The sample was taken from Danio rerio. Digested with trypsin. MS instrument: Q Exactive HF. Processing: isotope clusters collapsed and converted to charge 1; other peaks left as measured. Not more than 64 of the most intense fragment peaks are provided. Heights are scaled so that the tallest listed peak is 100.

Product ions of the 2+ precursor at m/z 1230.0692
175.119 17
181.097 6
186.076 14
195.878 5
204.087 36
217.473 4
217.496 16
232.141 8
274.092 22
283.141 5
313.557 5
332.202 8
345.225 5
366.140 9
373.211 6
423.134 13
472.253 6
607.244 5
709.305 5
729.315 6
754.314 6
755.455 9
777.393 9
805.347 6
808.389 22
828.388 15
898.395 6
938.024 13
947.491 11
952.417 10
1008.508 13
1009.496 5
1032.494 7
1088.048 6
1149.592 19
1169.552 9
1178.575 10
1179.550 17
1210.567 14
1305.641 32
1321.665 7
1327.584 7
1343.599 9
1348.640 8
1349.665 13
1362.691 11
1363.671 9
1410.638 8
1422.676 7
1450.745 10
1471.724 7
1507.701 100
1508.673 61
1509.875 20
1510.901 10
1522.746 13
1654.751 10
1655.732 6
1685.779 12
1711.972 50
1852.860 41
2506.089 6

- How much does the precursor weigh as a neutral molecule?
  The m/z less the proton mass (1.00728), all multiplied by 2, is 2458.124 Da.

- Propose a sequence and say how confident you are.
  ALFC(+57.02)DPTFPAESDSLGYNELGR
ID confidence: 0.90

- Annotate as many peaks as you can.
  {"y(1)": 175.119, "y(2)": 232.141, "b(3)": 332.202, "y(3)": 345.225, "int(FC(+57.02)D)": 423.134, "b(5)": 607.244, "b(7)": 805.347, "y(7)": 808.389, "b(8)": 952.417, "y(9)": 1008.508, "y(11)": 1210.567, "y(13)": 1410.638, "y(14)": 1507.701, "y(15)": 1654.751, "y(17)": 1852.860}

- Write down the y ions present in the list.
  y1, y2, y3, y7, y9, y11, y13, y14, y15 and y17.

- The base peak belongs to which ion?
  The signal at m/z 1507.701 is annotated y(14): the last 14 residues (PAESDSLGYNELGR), charge 1+.

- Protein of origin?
  calpain-2 (capn8, A0A8M1NYR6), residues 44 to 65.